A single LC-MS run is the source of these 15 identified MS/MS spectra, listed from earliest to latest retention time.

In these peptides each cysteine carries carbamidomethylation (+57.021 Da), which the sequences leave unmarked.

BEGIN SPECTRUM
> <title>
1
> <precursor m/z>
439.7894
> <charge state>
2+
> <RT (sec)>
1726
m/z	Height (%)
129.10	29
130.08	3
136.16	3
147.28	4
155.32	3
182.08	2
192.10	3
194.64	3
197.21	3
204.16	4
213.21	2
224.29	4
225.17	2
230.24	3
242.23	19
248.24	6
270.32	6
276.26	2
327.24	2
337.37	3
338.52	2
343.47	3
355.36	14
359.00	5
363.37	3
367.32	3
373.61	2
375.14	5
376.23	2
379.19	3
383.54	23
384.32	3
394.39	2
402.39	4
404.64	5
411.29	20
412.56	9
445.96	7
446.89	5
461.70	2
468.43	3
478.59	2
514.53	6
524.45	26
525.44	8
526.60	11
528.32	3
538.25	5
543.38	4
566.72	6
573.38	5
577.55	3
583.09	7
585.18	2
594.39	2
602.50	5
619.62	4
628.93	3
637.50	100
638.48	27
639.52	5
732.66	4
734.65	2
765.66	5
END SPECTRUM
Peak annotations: y1-18 129.10, Y immonium 136.16, y1 147.28, b2-18 224.29, y2-18 230.24, b2 242.23, y2 248.24, b3-18 337.37, b3 355.36, y6^2 383.54, y3 411.29, b4 468.43, y4 524.45, y4 isotope 525.44, y5 637.50, y5 isotope 638.48, y6 765.66
Rank 1: LKILYTK
Est. probability: 99%

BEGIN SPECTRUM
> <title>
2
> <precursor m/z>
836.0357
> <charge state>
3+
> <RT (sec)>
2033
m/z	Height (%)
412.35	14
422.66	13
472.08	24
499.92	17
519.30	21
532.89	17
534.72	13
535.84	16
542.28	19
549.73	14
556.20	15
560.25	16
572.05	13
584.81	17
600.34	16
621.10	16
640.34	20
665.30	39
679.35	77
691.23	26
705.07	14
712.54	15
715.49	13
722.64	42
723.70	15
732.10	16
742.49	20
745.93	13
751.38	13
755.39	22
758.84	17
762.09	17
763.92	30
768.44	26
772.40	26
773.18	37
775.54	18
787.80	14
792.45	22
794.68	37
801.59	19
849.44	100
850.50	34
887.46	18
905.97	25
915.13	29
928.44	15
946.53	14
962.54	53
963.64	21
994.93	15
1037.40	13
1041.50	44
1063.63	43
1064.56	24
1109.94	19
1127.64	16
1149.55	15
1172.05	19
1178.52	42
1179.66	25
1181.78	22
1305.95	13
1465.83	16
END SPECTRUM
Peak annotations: y4 519.30, b5-18 542.28, b10^2 549.73, b5 560.25, b11^2 600.34, y5 679.35, y12^2 705.07, b13^2 722.64, b7-17 751.38, b14-18^2 763.92, b7 768.44, b14^2 773.18, y6 792.45, y7 849.44, y7 isotope 850.50, b8 928.44, y8 962.54, y8 isotope 963.64, b9 1041.50, y9 1063.63, y9 isotope 1064.56, y10 1178.52, y10 isotope 1179.66, y13 1465.83
Rank 1: GVCKDHACIGTEDTIGICNEEK
Est. probability: 99%

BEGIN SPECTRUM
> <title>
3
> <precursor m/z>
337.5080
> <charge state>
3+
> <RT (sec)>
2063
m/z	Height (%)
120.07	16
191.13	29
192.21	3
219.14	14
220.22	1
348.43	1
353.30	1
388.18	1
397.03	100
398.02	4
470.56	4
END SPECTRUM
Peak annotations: F immonium 120.07, a2 191.13, b2 219.14, y6^2 397.03, y7^2 470.56
Rank 1: AFPHYFTK
Est. probability: 90%

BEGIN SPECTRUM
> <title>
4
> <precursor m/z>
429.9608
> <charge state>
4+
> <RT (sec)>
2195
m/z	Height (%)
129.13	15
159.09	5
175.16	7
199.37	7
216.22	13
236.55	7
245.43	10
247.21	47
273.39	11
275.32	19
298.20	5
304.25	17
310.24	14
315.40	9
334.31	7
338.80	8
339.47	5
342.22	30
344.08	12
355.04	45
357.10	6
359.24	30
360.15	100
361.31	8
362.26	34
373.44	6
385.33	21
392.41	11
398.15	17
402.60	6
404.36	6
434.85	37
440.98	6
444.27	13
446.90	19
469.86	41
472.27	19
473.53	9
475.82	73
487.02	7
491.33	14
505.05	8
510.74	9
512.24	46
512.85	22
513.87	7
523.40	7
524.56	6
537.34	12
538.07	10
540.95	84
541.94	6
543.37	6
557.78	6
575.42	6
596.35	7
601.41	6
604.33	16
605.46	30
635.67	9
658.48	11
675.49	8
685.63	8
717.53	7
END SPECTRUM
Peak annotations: W immonium 159.09, y1 175.16, y4^2 273.39, y2 304.25, b6-18^2 338.80, y5^2 or y8-18^3 355.04, y10^3 446.90, y11^3 475.82, y7^2 512.24, y8^2 540.95, y9^2 605.46
Rank 1: EYSKEGWEYLKER
Est. probability: 99%

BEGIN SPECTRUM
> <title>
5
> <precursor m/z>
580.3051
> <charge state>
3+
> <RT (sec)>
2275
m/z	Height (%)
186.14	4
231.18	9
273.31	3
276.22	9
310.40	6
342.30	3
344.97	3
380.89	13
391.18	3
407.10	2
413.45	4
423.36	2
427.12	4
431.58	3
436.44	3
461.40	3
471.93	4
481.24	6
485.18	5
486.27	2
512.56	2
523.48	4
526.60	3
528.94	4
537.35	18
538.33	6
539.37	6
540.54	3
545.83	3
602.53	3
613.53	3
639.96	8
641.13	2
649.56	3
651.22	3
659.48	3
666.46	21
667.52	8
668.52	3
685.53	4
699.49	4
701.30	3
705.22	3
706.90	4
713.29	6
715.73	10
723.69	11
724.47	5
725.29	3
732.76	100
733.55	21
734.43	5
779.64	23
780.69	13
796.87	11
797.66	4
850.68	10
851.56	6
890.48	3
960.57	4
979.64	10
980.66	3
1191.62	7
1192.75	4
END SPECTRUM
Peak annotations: b4^2 231.18, b2 276.22, y2 310.40, b7^2 380.89, y3 423.36, b4 461.40, y4 or b10^2 537.35, y11^2 639.96, y5 666.46, y5 isotope 667.52, b13^2 715.73, y13-18^2 723.69, y13^2 732.76, y6 779.64, y6 isotope 780.69, y14^2 or b14^2 796.87, y7 850.68, y7 isotope 851.56, b9 960.57, y8 979.64, y8 isotope 980.66, y10 1191.62, y10 isotope 1192.75
Rank 1: FKGKSPDEALENIYK
Est. probability: 99%

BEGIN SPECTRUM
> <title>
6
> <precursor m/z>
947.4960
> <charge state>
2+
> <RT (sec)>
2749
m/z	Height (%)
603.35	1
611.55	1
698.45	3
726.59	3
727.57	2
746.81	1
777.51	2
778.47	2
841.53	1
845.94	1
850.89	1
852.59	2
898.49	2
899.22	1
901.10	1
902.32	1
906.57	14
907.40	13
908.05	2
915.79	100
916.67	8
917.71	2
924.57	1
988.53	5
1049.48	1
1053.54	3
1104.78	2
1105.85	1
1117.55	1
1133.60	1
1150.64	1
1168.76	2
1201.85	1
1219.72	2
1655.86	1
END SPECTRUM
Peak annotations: a6 698.45, b6 726.59, b6 isotope 727.57, y6 777.51, y7 906.57, b8 988.53, b9 1117.55
Rank 1: VQNIRDM(+15.99)DELKTFLR
Est. probability: 90%

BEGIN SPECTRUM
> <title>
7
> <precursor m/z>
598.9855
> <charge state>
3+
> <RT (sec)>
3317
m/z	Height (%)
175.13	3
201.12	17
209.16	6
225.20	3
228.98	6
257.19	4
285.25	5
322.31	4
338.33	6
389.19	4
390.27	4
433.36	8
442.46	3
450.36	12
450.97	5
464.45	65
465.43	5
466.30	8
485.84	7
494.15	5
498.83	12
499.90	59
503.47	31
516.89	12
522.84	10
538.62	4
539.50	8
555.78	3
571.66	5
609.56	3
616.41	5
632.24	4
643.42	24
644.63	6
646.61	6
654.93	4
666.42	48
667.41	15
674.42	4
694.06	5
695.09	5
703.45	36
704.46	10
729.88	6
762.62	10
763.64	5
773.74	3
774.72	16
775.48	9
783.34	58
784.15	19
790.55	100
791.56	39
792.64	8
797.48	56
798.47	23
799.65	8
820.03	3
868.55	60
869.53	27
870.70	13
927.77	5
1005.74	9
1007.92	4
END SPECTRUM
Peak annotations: y1 175.13, b5^2 322.31, y2 338.33, b3 433.36, b7^2 464.45, y3 466.30, b8^2 499.90, y8^2 503.47, b5 643.42, y5 666.42, y5 isotope 667.41, a6 762.62, b6 790.55, b6 isotope 791.56, y6 797.48, y6 isotope 798.47, y13^2 820.03, y7 868.55, y7 isotope 869.53
Rank 1: RIYPLFHAMSLQYR
Est. probability: 99%

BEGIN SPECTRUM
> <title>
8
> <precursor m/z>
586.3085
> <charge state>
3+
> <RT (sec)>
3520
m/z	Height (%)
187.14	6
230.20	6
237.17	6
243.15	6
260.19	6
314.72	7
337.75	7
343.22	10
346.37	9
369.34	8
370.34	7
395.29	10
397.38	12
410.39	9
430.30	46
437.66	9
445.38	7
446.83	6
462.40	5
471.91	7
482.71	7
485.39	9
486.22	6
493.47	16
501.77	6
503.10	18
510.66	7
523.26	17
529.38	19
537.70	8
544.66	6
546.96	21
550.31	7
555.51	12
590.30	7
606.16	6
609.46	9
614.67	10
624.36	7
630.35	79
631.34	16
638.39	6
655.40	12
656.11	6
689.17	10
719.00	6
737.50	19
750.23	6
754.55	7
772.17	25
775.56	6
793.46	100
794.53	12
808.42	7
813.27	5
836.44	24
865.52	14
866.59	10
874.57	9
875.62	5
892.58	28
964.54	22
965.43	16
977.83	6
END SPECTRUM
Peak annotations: b2 230.20, b3 343.22, b6^2 369.34, y6^2 397.38, y3 430.30, y7^2 446.83, b8^2 482.71, b4-18 485.39, y4 529.38, b9-18^2 555.51, b5 590.30, y5 630.35, y5 isotope 631.34, b11-18^2 655.40, b6 737.50, y6 793.46, y6 isotope 794.53, b7 865.52, b7 isotope 866.59, y7-18 874.57, y7-18 isotope 875.62, y7 892.58, b8 964.54, b8 isotope 965.43
Rank 1: KTLCSFQVYTVPWK
Est. probability: 99%

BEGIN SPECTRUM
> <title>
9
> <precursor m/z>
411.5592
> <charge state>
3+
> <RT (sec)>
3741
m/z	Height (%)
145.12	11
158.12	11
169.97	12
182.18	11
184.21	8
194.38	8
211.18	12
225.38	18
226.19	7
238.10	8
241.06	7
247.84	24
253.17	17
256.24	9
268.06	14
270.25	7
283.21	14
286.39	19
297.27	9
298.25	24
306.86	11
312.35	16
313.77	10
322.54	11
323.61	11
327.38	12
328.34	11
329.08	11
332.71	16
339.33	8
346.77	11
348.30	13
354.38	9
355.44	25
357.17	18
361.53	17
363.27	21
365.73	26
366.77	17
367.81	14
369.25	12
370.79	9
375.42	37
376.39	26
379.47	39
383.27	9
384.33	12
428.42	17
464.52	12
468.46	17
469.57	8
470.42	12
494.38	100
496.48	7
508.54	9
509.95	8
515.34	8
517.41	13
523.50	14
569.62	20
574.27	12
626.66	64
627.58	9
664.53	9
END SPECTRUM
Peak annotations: y2 322.54, b3 355.44, y3 379.47, b4 470.42, y4 494.38, b5 569.62, b6 626.66, b6 isotope 627.58, y6 664.53
Rank 1: LLQDVGLDGFR
Est. probability: 99%

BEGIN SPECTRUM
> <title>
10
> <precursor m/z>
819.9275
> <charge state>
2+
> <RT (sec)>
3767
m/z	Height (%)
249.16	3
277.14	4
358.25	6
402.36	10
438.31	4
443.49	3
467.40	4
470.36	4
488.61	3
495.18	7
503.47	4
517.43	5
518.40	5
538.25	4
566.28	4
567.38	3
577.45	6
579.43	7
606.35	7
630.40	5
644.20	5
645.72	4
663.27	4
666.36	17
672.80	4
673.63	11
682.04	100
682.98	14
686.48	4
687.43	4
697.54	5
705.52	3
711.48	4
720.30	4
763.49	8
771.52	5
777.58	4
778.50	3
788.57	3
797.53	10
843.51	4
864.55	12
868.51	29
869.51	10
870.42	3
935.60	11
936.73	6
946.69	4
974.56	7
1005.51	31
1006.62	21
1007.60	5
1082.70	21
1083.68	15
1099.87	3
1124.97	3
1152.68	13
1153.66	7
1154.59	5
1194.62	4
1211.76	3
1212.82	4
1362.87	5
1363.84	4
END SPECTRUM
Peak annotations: a2 249.16, b2 277.14, y8^2 503.47, y4 579.43, a5 606.35, y5 666.36, y11^2 682.04, y12^2 763.49, b6 771.52, y6 797.53, y7 868.51, y7 isotope 869.51, y8 1005.51, y8 isotope 1006.62, y9 1152.68, y9 isotope 1153.66, y11 1362.87, y11 isotope 1363.84
Rank 1: IYPLFHAMSLQYR
Est. probability: 99%

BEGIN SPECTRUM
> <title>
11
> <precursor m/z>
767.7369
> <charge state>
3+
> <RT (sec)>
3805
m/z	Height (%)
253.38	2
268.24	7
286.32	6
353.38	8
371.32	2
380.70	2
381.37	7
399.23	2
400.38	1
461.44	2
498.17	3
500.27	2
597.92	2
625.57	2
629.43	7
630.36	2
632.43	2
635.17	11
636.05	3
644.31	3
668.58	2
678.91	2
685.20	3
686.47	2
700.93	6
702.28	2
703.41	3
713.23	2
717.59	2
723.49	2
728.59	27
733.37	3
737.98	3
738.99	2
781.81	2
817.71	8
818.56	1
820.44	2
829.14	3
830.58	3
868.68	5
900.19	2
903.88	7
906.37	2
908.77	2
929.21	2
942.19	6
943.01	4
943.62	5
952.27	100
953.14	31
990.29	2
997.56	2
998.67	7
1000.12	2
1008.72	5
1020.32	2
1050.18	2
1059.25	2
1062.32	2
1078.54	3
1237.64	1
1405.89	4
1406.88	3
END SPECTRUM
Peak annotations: b3-18 268.24, b4-18 381.37, y17^3 635.17, y12^2 703.41, y14^2 817.71, y7 830.58, y16^2 903.88, y17^2 952.27, y18^2 1008.72, y19^2 1059.25, y12 1405.89, y12 isotope 1406.88
Rank 1: LATLPATLDPAEYDISPETRK
Est. probability: 99%

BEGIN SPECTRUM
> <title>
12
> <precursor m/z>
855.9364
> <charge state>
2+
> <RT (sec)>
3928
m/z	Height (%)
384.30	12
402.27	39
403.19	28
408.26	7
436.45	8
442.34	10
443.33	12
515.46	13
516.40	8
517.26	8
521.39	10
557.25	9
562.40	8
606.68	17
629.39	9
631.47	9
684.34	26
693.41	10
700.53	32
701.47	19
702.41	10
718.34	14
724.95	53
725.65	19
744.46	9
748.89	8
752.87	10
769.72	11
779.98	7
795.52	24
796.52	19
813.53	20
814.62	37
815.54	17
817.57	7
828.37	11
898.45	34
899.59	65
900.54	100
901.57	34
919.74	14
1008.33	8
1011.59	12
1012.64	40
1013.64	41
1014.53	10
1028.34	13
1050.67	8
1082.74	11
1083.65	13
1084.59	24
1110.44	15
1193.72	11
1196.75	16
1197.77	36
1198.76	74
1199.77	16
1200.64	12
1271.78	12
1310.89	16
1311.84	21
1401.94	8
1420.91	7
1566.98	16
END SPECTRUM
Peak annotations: b3-18 384.30, b3 402.27, y3-17 408.26, b4 515.46, b5 629.39, y5 or b6 700.53, b7-18 795.52, b7 813.53, y7 898.45, y8 or b9 1011.59, y9 1082.74, y10 1196.75
Rank 1: TYHINAIPTFQMFK
Est. probability: 90%

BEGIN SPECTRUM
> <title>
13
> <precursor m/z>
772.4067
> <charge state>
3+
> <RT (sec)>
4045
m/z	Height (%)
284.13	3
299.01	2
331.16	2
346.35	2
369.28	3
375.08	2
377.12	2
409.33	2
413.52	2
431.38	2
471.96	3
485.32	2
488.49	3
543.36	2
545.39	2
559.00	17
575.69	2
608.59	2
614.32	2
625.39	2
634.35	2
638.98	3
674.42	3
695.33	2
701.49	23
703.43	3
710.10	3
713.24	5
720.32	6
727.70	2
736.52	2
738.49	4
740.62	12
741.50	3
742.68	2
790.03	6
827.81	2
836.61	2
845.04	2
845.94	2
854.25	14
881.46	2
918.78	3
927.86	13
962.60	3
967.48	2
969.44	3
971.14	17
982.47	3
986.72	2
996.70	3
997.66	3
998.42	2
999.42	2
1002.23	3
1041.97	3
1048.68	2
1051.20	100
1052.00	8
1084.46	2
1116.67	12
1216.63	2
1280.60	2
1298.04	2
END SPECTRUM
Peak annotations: y10^2 559.00, y18^3 701.49, b6-17 720.32, y13^2 740.62, y14^2 790.03, y15^2 854.25, y16^2 927.86, y17^2 971.14, b8-17 982.47, y18^2 1051.20, y10 1116.67
Rank 1: TLCSFQVYTVPWKGTTSLVK
Est. probability: 90%

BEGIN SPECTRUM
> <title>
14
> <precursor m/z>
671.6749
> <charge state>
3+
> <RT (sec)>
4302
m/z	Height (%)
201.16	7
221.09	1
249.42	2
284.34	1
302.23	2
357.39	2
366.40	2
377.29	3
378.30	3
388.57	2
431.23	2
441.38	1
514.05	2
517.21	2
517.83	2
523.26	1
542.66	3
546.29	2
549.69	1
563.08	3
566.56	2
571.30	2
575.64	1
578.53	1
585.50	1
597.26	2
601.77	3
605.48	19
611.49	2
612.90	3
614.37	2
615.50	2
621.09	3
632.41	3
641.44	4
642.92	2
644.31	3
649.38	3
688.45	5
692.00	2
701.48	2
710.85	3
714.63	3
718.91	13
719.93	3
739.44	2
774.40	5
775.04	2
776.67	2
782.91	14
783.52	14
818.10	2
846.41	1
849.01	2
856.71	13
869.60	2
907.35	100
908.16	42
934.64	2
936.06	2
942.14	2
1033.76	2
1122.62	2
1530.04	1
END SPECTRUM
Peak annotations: b2 201.16, b3 302.23, b6-17 688.45, y12^2 718.91, y13^2 782.91, y14^2 856.71, y15^2 907.35
Rank 1: TVTFQQFQEAMKELGQK
Est. probability: 90%

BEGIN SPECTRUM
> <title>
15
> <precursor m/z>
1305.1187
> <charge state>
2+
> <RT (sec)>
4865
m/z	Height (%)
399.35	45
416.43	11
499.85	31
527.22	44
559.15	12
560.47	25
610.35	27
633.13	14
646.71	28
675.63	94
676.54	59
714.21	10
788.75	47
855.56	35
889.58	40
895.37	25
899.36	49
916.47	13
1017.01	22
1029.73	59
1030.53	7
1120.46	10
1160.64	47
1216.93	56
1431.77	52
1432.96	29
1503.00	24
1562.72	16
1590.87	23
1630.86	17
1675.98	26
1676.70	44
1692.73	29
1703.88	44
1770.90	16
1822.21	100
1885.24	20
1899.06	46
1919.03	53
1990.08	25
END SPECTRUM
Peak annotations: y5 560.47, y6 675.63, y7 788.75, b8-17 889.58, y8 916.47, y9 1029.73, y9 isotope 1030.53, b11-18 1160.64, y12 1431.77, y12 isotope 1432.96, y13 1503.00, b14-18 1562.72, b15-18 1675.98, y15 1703.88, y17 1919.03, y18 1990.08
Rank 1: FNAWTAQSNSASEWLQIDLGSQR
Est. probability: 90%

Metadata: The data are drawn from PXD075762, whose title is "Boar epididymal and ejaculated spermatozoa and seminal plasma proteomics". Sample organism: Sus scrofa domesticus. The study characterises the proteomes of boar epididymal spermatozoa, ejaculated spermatozoa and seminal plasma to identify seminal plasma proteins bound to ejaculated sperm. Pooled samples from several boars were separated by SDS-PAGE into 20 gel bands each, and each band was analysed by nanoLC-MS/MS, in technical triplicate for the sperm samples. Recorded for this sample: strain: Pietrain; material: epididymal spermatozoa; health: mature fertile; fraction: gel band 18; extract: SDS extraction, SDS-PAGE in-gel tryptic digest. Enzyme used for proteolysis: trypsin. How were the spectra acquired? On LTQ Orbitrap Velos, using CID. Fragment m/z values are accurate only to about 0.5.